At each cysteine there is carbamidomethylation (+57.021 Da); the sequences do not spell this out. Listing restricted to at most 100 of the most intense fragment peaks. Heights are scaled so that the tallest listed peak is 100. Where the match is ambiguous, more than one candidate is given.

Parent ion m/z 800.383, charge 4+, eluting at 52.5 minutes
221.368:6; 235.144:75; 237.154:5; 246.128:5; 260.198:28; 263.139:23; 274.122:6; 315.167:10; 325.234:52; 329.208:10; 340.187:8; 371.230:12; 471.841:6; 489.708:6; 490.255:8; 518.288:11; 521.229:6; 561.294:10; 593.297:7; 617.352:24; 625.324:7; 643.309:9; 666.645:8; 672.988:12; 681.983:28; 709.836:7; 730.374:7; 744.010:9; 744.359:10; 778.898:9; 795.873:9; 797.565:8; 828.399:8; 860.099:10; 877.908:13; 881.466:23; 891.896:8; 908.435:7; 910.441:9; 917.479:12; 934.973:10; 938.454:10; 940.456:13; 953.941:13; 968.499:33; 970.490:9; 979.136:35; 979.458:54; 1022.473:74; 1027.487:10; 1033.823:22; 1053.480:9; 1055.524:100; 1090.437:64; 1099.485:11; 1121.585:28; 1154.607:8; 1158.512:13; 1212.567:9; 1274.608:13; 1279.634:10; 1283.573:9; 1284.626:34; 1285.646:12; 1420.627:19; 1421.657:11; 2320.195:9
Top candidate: VYTLNEDRQWDDRGTGHVSSTYVEELK via the M+1 peak (90%)
Intensity explained: 45%
Bond coverage: 10 of 26
Taxon: Homo sapiens
Order not shown by the fragments: V1-Y2, T3-D11, D12-G16, T21-Y22, L26-K27
Labelled peaks: a2 at 235.14 | y2 at 260.20 | b2 at 263.14 | y3-H2O at 371.23 | y4 at 518.29 | internal-YVEE at 521.23 | y16^3 at 593.30 | y5 at 617.35 | b17^3 at 681.98 | b19^3 at 744.01 | p-NH3^4 at 795.87 | y7 at 881.47 | y17-NH3^2 at 938.45 | b16^2 at 953.94 | y8 at 968.50 | y25^3 at 979.14 | b17^2 at 1022.47 | y9 at 1055.52 | y10 at 1154.61

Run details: Sample: Homo sapiens. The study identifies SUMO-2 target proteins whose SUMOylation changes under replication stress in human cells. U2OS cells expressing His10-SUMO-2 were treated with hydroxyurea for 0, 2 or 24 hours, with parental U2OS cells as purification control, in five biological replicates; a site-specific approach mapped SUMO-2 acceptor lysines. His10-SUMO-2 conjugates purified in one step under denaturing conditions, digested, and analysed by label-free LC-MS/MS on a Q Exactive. Sample conditions: strain: U2OS; treatment: hydroxyurea; time: 24 h; extract: His10-SUMO-2 conjugate purification (denaturing). Proteolysis was carried out with trypsin. Tandem mass spectra were obtained by HCD.